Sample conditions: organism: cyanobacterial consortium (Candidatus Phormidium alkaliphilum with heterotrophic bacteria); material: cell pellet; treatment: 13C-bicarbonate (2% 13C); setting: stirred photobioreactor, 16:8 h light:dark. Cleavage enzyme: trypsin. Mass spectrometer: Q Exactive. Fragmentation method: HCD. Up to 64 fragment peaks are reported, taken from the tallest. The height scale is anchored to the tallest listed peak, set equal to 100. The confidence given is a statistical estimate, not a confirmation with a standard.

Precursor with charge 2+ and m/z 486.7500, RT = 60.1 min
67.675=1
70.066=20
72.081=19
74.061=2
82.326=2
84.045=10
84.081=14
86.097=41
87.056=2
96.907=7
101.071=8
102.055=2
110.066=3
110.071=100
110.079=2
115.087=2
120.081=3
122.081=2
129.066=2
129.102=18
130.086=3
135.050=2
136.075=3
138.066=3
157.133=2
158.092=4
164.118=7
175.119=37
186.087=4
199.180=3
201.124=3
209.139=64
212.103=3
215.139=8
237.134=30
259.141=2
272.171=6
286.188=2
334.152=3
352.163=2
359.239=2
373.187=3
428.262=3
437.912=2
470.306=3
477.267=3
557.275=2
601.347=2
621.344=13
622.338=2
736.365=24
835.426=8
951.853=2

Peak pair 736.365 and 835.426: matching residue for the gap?
A residue mass of 99.068, that of valine (V), matches the observed gap of 99.061.

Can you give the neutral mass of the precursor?
In daltons, 971.485, from (m/z − 1.00728) × 2.

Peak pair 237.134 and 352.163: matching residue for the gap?
That is a gap of 115.029, so it matches aspartate (D) (residue mass 115.027).

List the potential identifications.
- HVDMTLTR - secure, 99%

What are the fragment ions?
175.119  y1 +R
621.344  y5
736.365  y6 +D
835.426  y7 +V
237.134  b2 +HV
352.163  b3 +D
158.092  y1-NH3
259.141  y2-NH3
334.152  b3-H2O
209.139  a2
215.139  TL internal
72.081  V immonium
74.061  T immonium
86.097  L/I immonium
110.071  H immonium

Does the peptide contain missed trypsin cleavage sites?
It has none.

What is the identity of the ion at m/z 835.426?
You are looking at y7 at m/z 835.426, which corresponds to the last 7 residues (VDMTLTR), charge 1+.

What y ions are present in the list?
y1, y5, y6 and y7.